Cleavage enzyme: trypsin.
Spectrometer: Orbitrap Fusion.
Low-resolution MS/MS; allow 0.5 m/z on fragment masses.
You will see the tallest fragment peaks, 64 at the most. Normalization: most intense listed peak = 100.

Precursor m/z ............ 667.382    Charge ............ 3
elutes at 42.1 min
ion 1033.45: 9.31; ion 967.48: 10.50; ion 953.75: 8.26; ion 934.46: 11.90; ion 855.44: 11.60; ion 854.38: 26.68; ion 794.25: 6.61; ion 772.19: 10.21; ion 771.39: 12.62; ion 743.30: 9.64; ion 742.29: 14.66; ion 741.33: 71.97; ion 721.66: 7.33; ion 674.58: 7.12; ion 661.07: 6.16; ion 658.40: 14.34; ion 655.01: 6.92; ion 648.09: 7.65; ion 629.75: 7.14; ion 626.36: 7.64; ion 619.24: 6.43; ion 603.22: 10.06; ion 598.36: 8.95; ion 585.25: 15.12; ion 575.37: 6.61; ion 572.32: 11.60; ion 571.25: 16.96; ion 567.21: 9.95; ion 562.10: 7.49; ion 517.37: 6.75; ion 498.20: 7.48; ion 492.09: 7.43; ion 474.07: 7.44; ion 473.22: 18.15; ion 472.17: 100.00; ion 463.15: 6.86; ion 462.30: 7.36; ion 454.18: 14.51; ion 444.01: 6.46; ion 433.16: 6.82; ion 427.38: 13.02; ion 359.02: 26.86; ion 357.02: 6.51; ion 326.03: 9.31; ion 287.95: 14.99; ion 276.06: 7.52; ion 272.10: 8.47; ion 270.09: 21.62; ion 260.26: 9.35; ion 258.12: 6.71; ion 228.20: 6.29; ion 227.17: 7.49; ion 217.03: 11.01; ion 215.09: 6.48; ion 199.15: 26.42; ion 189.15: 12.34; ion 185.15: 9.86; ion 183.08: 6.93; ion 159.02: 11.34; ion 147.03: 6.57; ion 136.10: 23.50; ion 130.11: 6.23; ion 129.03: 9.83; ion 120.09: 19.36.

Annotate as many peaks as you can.
mz,ion
147.03,y1
276.06,y2
571.25,y5
741.33,y7
854.38,y8
967.48,y9
217.03,b2
287.95,b3
359.02,b4
585.25,b6
771.39,b8
1033.45,b10
517.37,b10(2+)
129.03,y1-H2O
258.12,y2-H2O
357.02,y3-H2O
270.09,b3-H2O
567.21,b6-H2O
454.18,b5-H2O or y4-H2O
472.17,y4 or b5
136.10,immonium Y
742.29,y7 M+1
855.44,y8 M+1

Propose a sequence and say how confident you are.
DTAALLEGYVLIGLVPVEK (secure)

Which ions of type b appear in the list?
b2, b3, b4, b6, b8 and b10.

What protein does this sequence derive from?
Uncharacterized protein, isoform C (Dmel\CG30122, E1JGL8, Drosophila melanogaster), residues 675 to 693 (shared; other genes: 4).

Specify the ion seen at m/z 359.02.
m/z 359.02 is b4: the first 4 residues (DTAA), charge 1+.